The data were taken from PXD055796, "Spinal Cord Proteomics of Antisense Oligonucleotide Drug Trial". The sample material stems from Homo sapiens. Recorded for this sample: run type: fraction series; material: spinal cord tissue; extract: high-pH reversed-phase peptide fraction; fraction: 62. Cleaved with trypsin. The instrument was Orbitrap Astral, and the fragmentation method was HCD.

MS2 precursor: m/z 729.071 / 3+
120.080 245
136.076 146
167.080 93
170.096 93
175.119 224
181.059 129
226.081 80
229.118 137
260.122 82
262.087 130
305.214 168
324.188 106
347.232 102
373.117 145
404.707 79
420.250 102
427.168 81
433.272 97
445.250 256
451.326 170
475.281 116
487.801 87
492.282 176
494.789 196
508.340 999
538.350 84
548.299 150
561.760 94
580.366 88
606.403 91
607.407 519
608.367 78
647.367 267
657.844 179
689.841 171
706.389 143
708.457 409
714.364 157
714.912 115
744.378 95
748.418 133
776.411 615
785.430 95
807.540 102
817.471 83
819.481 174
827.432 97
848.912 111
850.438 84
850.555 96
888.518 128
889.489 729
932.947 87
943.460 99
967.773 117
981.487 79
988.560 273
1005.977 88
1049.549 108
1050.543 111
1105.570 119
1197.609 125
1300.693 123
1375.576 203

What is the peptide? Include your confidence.
(tmtpro)-DQVELVENM(ox)VTVGK(tmtpro), 99%

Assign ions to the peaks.
cleaved tag (305.214); y1 (451.326); y2 (508.340); b2 (548.299); y3 (607.407); b3 (647.367); y4 (708.457); a4 (748.418); b4 (776.411); b5 (889.489); b6 (988.560)

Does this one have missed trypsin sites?
No site was missed.

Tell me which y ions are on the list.
y1, y2, y3 and y4.

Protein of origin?
Adenosine 5'-monophosphoramidase HINT3 (HINT3, Q9NQE9), residues 102 to 115.

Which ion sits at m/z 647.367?
m/z 647.367: b3, the first 3 residues (DQV), charge 1+.